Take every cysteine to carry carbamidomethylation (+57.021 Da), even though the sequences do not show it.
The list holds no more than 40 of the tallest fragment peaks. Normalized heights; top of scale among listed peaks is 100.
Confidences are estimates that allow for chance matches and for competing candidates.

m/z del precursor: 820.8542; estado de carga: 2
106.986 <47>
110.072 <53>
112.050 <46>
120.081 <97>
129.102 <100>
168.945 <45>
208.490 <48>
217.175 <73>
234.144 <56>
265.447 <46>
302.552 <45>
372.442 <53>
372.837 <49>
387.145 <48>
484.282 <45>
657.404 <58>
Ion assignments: none
Interpretation: unassigned
Precursor neutral mass: 1639.694 Da

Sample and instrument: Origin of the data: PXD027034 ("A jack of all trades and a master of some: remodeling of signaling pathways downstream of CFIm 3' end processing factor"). Taxonomy: Homo sapiens. Conditions of this sample: material: cultured cells (cell line). The instrument in this experiment was Q Exactive HF.